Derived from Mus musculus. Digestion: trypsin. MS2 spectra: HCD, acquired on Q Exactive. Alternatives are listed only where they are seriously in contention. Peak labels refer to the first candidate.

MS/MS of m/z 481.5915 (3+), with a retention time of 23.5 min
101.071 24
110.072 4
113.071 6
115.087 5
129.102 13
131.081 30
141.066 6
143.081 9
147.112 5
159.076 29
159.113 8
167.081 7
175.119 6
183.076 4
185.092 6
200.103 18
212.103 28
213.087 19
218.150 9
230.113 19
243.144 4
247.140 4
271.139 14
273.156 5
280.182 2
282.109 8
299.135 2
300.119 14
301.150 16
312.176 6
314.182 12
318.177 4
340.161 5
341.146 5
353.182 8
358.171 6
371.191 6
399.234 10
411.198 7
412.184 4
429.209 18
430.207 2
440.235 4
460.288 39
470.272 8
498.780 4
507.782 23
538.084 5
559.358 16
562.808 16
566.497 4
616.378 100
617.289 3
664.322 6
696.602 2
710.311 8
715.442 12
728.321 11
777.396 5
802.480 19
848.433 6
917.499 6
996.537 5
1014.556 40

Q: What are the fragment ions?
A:
- 147.112: y1 +K
- 218.150: y2 +A
- 460.288: y3 +K[+114.0429]
- 559.358: y4 +V
- 280.182: y4++
- 616.378: y5 +G
- 715.442: y6 +V
- 802.480: y7 +S
- 917.499: y8 +D
- 1014.556: y9 +P
- 507.782: y9++
- 159.076: b2 +AS
- 230.113: b3 +A
- 301.150: b4 +A
- 429.209: b5 +Q
- 728.321: b8 +PDS
- 129.102: y1-H2O
- 996.537: y9-H2O
- 498.780: y9-H2O++
- 562.808: y10-H2O++
- 141.066: b2-H2O
- 212.103: b3-H2O
- 411.198: b5-H2O
- 412.184: b5-NH3
- 710.311: b8-H2O
- 131.081: a2
- 273.156: a4
- 115.087: int. AA-CO
- 143.081: int. AA
- 185.092: int. PD-CO
- 200.103: int. AQ
- 213.087: int. PD
- 271.139: int. AAQ
- 282.109: int. PDS-H2O
- 300.119: int. PDS
- 314.182: int. K[+114.0429]A
- 341.146: int. QPD
- 358.171: int. SAAQ
- 399.234: int. GVK[+114.0429]
- 470.272: int. GVK[+114.0429]A
- 101.071: immonium Q

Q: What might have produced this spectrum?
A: ASAAQPDSVGVK[+114.0429]AK
Conf.: 99%
Other contenders: none found

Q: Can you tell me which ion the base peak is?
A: At m/z 616.378: y5, corresponding to the last 5 residues (GVKAK), charge 1+.

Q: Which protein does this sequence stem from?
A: E3 ubiquitin/ISG15 ligase TRIM25 (Trim25, Q61510), residues 431 to 444.

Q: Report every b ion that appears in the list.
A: b2, b3, b4, b5 and b8.

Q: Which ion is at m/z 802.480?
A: The signal at m/z 802.480 corresponds to y7, namely the last 7 residues (SVGVKAK), charge 1+.